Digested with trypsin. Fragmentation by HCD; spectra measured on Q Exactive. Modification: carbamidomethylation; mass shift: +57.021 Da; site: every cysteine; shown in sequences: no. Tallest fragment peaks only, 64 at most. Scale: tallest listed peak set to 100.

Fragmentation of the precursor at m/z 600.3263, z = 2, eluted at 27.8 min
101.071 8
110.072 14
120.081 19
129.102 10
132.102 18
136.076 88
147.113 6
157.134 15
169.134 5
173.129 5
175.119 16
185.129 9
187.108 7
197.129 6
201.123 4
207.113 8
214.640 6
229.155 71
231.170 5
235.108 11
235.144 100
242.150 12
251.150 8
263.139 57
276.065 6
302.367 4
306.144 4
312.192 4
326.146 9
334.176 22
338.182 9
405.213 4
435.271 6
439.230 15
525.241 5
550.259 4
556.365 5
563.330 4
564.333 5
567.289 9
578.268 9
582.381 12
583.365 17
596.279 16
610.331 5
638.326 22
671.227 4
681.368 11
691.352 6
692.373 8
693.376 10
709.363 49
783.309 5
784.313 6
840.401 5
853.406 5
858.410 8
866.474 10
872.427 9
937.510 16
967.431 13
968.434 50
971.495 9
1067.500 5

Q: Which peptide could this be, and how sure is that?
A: VYAAQTSHLPL 99%

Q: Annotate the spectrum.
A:
- 235.144: a2+
- 136.076: immonium Y
- 229.155: y2+
- 263.139: b2+
- 334.176: b3+
- 132.102: y1+
- 937.510: y9+
- 439.230: TSHL internal
- 110.072: immonium H
- 235.108: YA internal
- 866.474: y8+
- 971.495: b9+
- 338.182: SHL internal
- 326.146: TSH internal
- 207.113: YA-CO internal
- 251.150: HL internal
- 858.410: b8+
- 101.071: immonium Q
- 840.401: b8-H2O+
- 405.213: b4+
- 306.144: YAA internal

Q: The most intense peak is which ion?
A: Ion: a2+. m/z: 235.144. Corresponds to the first 2 residues (VY), charge 1+, minus CO.

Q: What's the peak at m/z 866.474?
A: The annotation at m/z 866.474 is y8+, which stands for the last 8 residues (AQTSHLPL), charge 1+.

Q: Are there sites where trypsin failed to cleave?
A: It has none.